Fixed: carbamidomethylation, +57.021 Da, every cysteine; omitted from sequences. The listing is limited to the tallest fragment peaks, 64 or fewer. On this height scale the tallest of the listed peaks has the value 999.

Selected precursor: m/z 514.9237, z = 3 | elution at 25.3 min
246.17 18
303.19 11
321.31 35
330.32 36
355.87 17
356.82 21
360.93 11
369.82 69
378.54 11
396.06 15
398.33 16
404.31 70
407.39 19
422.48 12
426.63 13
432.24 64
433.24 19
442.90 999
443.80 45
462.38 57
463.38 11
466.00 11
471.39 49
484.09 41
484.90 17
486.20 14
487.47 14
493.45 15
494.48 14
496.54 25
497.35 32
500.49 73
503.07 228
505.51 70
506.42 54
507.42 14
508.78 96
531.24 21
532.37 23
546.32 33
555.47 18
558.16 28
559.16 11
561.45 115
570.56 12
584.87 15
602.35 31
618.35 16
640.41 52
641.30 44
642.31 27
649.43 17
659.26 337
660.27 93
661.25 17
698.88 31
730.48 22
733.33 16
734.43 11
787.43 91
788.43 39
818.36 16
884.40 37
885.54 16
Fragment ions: y9²⁺ at 442.90; b6 at 659.26; y4 at 503.07; y12-H2O²⁺ at 561.45; precursor-H2O³⁺ at 508.78; b6 13C at 660.27; y8 at 787.43; b3 at 404.31; b10²⁺ at 471.39; y8 13C at 788.43; y9 at 884.40; b6²⁺ at 330.32; y5 at 602.35; b14²⁺ at 698.88; b5 at 558.16; y7 at 730.48; y9 13C at 885.54; b5 13C at 559.16
Top hit: CKDPGTPGGAVQEVK
Confidence: near certain, 99%
Molecular formula: C64H107N19O23S; Error: -1.0 ppm; Intensity explained: 66%; Order taken from the database: C1-D3, P4-G5, G9-A10, Q12-V14

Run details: Organism(s): Magallana gigas. Experimental condition: material: gill mitochondria; extract: phosphoprotein-enriched mitochondrial proteins. Digestion of the proteins employed trypsin. Peptide fragmentation: CID. Fragments were measured at unit resolution, so match them within 0.5 m/z.